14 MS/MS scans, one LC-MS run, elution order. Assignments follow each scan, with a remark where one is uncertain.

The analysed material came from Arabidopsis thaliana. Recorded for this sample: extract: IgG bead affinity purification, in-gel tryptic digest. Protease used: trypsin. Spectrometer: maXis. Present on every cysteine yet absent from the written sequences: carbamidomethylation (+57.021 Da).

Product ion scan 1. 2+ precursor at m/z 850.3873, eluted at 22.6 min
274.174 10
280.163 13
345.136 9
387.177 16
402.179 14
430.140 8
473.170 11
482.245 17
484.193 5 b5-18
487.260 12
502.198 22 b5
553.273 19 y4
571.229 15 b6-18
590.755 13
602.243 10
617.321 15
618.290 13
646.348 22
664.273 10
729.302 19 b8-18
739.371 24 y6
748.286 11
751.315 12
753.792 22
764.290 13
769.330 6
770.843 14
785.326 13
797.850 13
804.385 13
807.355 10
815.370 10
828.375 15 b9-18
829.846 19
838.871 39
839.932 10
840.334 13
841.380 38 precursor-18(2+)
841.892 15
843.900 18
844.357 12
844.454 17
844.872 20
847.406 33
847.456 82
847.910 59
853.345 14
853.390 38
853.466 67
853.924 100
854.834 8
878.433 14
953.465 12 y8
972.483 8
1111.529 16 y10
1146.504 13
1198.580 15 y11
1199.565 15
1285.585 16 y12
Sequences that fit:
1. YGGHSSASVDSVYQSR (confidence 90%)
PTMs: none; Monoisotopic mass: 1698.7598 Da; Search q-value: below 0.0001; Order not fixed by the main ion series: Y1-H4, A7-S8, V9-D10, S11-V12, Y13-R16

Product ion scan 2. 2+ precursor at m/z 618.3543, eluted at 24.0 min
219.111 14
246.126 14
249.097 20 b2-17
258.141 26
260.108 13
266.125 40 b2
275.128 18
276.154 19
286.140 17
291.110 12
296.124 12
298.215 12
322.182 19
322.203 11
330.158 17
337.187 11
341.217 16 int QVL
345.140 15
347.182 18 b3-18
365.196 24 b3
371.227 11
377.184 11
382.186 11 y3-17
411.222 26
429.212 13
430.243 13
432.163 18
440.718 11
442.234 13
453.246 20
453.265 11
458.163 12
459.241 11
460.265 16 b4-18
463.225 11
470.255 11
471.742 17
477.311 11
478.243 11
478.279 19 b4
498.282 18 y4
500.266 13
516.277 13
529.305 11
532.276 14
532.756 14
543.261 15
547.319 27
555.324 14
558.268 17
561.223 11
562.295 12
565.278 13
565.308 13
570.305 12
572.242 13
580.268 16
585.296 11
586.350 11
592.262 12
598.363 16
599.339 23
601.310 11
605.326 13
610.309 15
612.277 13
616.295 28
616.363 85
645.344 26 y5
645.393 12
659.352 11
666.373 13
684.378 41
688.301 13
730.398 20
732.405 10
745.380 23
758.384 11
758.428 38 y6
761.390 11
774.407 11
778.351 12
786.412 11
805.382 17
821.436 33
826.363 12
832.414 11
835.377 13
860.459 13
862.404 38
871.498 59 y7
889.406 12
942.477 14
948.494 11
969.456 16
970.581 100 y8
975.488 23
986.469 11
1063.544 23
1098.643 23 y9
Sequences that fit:
1. HQVLIFVHSR (confidence 99%)
PTMs: none; Monoisotopic mass: 1234.6935 Da; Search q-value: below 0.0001; Order not fixed by the main ion series: V7-R10

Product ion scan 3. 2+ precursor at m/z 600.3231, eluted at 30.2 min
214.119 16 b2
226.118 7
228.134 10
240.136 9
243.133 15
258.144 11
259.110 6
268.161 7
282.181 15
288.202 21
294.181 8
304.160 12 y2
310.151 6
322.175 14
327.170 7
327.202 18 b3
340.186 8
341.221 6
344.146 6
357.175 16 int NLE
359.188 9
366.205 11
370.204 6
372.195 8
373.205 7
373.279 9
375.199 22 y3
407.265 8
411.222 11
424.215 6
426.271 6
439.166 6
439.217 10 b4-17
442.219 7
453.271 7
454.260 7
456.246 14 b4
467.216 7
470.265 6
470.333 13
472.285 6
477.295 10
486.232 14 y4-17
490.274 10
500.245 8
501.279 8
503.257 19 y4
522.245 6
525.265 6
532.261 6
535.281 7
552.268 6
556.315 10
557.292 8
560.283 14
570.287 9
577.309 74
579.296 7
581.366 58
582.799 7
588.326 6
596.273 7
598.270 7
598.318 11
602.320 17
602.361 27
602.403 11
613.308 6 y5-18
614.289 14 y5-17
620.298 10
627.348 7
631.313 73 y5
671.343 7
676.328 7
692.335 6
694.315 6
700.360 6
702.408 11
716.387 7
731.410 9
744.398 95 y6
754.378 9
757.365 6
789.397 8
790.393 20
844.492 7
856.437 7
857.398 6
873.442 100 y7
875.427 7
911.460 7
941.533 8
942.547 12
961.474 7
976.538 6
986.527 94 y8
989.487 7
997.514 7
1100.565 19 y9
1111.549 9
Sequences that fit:
1. VNLEIQQAER (confidence 99%)
PTMs: none; Monoisotopic mass: 1198.6306 Da; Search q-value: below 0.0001; Order not fixed by the main ion series: E9-R10

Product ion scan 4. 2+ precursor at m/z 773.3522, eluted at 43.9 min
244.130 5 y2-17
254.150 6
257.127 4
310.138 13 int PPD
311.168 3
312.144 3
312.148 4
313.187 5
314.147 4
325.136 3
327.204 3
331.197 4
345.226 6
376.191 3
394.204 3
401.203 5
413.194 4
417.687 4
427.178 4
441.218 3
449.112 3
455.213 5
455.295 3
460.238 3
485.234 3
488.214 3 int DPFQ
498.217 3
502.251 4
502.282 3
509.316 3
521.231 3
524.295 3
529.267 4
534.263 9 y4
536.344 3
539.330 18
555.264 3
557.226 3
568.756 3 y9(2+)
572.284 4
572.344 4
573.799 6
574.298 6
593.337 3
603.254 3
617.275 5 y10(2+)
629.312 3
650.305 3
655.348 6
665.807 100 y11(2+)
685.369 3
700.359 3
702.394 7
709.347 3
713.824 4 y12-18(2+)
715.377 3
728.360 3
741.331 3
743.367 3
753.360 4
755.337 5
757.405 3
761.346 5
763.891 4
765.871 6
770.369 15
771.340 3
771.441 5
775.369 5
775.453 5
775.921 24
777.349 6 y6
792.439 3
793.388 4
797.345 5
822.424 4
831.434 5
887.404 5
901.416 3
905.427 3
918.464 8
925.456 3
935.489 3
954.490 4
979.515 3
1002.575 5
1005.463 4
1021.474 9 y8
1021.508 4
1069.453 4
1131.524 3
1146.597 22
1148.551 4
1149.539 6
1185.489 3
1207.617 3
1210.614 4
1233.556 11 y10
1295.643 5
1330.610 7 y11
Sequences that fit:
1. TNPPDPFQDSWNK (confidence 99%)
PTMs: none; Monoisotopic mass: 1544.6896 Da; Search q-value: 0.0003; Order not fixed by the main ion series: T1-N2, P6-F7, Q8-D9, S10-K13

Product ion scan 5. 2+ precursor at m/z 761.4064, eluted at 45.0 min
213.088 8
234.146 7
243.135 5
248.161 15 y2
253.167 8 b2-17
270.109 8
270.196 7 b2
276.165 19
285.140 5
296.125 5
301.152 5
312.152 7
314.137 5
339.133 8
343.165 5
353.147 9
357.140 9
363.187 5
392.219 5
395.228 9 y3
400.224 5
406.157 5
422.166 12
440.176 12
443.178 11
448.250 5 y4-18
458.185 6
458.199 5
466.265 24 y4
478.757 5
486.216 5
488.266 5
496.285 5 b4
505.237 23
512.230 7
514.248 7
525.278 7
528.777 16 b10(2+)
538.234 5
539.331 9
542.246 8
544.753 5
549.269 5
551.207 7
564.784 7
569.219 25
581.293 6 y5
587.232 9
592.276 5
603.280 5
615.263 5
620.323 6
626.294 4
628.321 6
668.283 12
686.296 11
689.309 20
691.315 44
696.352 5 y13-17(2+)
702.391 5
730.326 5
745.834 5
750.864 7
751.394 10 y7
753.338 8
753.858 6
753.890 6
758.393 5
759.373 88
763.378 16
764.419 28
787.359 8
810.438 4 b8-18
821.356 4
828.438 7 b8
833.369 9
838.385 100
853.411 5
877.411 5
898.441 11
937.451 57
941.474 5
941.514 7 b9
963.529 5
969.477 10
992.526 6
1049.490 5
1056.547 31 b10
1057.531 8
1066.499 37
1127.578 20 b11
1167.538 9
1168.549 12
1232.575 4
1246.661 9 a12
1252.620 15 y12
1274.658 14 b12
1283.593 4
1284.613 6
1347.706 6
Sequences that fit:
1. LRPEFGAGLDAFTK (confidence 99%)
PTMs: none; Monoisotopic mass: 1520.7987 Da; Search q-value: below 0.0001; Order not fixed by the main ion series: L1-R2, P3-E4, F5-A7, T13-K14

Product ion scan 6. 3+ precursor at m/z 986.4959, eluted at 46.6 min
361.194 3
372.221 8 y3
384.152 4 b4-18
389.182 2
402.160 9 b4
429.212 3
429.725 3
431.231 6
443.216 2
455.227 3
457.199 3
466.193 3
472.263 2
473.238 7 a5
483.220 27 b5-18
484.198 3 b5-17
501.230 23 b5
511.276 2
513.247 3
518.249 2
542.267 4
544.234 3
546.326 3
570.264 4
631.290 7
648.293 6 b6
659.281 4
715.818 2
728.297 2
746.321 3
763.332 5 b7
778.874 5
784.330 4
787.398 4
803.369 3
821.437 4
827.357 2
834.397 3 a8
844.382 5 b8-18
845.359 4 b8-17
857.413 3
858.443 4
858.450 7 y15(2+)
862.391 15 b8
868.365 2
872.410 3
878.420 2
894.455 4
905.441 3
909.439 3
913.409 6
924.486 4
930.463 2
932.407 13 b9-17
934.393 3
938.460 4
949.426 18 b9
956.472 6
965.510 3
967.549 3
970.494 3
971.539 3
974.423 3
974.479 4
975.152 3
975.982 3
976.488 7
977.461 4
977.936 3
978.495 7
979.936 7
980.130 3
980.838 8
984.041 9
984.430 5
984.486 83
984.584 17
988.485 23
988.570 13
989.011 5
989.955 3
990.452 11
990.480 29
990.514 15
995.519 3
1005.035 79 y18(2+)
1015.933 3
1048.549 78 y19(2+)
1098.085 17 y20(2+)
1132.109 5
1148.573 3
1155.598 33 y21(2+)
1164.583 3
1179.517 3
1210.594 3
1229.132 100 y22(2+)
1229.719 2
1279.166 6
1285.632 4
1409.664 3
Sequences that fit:
1. GENTVFDVSPPVMPVSVEHQHVTVPQK (confidence 90%)
PTMs: none; Monoisotopic mass: 2956.4753 Da; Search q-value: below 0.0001; Order not fixed by the main ion series: G1-T4, P10-V12, M13-V24, P25-K27

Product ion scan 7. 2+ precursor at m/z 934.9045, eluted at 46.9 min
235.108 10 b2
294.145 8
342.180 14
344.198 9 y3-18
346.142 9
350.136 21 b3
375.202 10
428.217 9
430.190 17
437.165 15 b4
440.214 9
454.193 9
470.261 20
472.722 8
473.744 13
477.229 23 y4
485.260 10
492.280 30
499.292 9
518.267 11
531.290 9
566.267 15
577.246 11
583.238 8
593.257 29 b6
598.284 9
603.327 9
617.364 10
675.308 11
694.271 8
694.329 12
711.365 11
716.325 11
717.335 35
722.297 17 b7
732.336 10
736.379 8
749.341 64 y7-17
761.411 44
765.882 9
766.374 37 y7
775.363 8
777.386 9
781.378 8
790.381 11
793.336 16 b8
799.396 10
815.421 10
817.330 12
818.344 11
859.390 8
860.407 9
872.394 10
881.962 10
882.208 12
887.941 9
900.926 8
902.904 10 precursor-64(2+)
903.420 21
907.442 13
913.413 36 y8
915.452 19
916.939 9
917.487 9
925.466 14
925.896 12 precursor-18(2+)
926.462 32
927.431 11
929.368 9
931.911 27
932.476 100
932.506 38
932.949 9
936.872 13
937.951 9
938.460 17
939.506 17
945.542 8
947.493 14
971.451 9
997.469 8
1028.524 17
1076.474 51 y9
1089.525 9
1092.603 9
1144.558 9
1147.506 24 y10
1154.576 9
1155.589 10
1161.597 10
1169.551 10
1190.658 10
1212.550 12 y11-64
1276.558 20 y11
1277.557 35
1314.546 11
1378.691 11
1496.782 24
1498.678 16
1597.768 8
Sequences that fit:
1. AYDSGVEAYM[Oxidation]AAFDQSK (confidence 99%)
PTMs: oxidation on M10; Monoisotopic mass: 1867.7934 Da; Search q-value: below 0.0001; Order not fixed by the main ion series: A1-Y2, G5-V6, A11-F13, D14-K17

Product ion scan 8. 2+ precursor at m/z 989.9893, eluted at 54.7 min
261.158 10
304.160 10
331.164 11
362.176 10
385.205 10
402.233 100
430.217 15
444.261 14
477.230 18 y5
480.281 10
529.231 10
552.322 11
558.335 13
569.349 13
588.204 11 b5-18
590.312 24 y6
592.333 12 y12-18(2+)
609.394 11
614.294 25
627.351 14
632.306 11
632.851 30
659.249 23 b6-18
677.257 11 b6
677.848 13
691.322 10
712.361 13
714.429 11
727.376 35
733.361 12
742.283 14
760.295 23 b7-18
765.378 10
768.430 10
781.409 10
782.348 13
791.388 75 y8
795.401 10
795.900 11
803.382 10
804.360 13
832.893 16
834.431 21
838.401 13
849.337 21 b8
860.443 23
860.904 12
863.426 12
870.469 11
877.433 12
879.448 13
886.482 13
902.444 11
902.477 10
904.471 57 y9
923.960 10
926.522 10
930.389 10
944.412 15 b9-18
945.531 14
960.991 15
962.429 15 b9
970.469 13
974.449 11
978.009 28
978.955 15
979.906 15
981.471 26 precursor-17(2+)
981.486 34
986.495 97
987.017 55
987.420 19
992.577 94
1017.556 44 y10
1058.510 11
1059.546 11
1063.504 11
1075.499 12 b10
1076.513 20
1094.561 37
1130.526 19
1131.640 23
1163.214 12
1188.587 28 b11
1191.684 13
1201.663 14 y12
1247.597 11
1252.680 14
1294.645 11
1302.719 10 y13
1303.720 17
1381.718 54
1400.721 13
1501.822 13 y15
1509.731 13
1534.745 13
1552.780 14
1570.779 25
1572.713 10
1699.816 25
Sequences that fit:
1. ETCSQATALLLSNLGGESK (confidence 99%)
PTMs: only the fixed ones; Monoisotopic mass: 1977.9677 Da; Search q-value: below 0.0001; Order not fixed by the main ion series: E1-S4, Q5-A6, S12-N13, G15-K19

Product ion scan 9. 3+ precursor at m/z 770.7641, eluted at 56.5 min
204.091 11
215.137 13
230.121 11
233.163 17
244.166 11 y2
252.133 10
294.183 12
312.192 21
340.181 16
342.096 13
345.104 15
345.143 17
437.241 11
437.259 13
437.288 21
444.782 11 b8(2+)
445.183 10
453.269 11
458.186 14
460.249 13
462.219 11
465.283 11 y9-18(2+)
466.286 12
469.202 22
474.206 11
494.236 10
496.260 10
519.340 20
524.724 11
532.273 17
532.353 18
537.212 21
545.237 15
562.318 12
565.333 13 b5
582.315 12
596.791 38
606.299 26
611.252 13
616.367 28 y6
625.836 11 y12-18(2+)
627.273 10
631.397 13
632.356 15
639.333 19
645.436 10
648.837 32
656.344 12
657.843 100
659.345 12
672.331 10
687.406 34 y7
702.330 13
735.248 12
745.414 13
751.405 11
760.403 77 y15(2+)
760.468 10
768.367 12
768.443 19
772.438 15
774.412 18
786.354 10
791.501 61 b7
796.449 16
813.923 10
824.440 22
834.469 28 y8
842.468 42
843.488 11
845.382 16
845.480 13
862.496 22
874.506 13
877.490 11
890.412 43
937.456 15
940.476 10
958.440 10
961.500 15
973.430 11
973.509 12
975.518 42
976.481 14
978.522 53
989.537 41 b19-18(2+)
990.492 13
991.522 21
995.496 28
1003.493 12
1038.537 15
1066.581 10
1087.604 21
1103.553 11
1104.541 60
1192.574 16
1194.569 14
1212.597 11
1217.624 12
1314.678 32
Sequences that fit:
1. KPPIEILPPGM[Oxidation]SSIFASITAPK (confidence 90%)
PTMs: oxidation on M11; Monoisotopic mass: 2309.2705 Da; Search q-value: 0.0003; Order not fixed by the main ion series: K1-E5, P9-I14, S17-A20, P21-K22

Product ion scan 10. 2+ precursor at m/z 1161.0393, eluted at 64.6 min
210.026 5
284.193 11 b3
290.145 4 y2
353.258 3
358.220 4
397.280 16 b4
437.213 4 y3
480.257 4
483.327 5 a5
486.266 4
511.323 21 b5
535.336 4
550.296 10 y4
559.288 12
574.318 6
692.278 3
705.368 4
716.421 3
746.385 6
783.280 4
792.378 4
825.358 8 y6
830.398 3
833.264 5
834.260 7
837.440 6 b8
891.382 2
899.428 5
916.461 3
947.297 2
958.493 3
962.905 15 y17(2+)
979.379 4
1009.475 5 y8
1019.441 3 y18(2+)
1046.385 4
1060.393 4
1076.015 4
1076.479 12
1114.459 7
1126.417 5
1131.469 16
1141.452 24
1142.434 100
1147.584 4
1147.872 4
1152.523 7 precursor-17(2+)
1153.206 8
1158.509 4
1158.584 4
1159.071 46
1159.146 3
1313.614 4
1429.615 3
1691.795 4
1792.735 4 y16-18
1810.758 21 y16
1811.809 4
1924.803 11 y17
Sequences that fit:
1. AVLINPNDSDSGEALCDLFDR (confidence 90%)
PTMs: only the fixed ones; Monoisotopic mass: 2320.0641 Da; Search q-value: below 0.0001; Order not fixed by the main ion series: A1-L3, P6-D8, S9-E13, A14-L15, C16-D17, D20-R21

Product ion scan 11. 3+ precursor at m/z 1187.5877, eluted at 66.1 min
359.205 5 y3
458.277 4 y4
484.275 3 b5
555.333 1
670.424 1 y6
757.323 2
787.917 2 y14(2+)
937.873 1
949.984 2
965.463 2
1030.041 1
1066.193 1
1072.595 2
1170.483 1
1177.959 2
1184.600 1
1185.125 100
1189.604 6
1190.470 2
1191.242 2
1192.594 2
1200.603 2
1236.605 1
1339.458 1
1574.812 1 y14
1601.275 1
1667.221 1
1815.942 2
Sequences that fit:
1. VEAALGSSNYVDNIMVHADPINSYCVALVVPSR (confidence 60%)

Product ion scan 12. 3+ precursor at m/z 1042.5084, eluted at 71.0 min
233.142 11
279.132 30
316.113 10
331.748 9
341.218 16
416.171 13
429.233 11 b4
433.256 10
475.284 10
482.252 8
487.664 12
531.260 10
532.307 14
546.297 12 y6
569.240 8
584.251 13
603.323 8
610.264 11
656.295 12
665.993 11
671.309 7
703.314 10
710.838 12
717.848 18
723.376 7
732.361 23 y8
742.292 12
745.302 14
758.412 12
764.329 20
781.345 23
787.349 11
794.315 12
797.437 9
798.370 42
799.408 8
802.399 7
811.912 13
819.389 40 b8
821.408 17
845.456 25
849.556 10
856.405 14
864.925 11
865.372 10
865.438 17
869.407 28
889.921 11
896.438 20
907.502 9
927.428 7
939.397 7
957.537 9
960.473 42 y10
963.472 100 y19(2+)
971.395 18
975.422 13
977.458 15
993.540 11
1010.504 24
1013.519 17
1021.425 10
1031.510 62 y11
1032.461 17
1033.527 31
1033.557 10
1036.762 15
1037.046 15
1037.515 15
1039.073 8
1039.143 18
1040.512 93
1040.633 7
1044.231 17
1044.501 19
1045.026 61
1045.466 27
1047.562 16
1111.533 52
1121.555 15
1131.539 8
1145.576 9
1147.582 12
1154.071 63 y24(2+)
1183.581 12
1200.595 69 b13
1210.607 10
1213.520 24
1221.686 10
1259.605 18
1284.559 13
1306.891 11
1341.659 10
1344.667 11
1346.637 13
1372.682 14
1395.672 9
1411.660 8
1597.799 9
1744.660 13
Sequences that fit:
1. ILSDTGMTPGGGIPTPNWDALADIDAGGGVTR (confidence 90%)
PTMs: none; Monoisotopic mass: 3124.5135 Da; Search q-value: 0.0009; Order not fixed by the main ion series: I1-D4, T5-T8, P9-I13, P14-L21, D23-I24, D25-A26, G27-R32

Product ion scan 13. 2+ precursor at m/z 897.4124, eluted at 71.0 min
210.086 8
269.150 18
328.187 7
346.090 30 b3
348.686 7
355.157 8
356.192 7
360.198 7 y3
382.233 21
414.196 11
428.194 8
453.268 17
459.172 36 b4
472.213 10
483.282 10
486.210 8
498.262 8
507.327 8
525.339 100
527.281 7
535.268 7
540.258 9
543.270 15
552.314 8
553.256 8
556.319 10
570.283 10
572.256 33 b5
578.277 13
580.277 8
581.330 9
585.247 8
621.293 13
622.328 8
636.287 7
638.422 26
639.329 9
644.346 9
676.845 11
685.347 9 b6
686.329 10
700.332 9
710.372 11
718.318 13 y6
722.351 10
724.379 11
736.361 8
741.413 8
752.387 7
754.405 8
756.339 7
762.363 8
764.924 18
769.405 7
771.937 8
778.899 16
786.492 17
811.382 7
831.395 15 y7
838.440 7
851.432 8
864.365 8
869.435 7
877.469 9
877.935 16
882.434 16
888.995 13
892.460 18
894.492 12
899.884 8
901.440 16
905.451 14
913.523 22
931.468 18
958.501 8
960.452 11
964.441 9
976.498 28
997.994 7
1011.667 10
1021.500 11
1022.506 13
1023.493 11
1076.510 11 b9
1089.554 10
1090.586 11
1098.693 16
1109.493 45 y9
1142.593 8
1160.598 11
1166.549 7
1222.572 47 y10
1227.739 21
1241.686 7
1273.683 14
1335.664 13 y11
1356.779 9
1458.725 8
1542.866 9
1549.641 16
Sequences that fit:
1. DDDLLLDYLNEDGQR (confidence 99%)
PTMs: none; Monoisotopic mass: 1792.8115 Da; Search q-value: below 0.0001; Order not fixed by the main ion series: D7-Y8, N10-D12, G13-R15

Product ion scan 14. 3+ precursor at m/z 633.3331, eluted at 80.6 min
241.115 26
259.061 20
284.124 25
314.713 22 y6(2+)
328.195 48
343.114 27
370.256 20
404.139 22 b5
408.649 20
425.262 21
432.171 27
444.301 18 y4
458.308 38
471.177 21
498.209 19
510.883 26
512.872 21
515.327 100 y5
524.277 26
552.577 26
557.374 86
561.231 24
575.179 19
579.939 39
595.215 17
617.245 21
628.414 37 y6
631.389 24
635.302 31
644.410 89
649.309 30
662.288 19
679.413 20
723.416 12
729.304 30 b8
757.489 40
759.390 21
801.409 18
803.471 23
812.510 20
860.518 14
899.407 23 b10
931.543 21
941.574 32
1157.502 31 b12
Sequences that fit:
1. SSGGDPDIGLEELLAAVVR (confidence 90%)
PTMs: none; Monoisotopic mass: 1896.9793 Da; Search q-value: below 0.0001; Order not fixed by the main ion series: S1-D5, P6-I8, G9-L10, A16-R19